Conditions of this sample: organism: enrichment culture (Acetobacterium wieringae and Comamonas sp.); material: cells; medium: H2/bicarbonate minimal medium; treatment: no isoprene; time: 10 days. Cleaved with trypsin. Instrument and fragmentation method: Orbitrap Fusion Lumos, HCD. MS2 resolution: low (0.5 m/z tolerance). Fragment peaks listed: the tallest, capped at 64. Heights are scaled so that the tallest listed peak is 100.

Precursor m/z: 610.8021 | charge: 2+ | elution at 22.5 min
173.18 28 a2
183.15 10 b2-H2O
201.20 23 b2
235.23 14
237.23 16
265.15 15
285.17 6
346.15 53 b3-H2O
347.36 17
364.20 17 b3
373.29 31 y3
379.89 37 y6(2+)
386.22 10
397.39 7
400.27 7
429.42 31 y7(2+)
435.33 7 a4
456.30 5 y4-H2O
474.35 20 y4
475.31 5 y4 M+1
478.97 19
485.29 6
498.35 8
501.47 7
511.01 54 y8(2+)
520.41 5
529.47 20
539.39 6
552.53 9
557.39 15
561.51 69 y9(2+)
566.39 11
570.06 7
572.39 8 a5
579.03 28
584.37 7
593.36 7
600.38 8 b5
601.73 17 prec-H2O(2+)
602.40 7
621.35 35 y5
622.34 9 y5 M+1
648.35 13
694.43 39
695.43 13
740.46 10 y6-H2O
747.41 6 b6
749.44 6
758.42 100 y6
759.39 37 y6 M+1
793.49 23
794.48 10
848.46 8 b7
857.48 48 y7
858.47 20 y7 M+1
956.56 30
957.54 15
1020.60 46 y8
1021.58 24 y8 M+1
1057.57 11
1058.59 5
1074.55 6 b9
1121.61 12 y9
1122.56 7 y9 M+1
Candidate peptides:
1. VTYVHM(ox)TPEK [high, 99%]
Chemical formula: C54H85N13O17S | Monoisotopic mass: 1219.5907 Da | Precursor error: -0.9 ppm | Matched intensity: 65% | Cleavages seen: 8 of 9 | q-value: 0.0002 | Order not fixed by the main ion series: P8-E9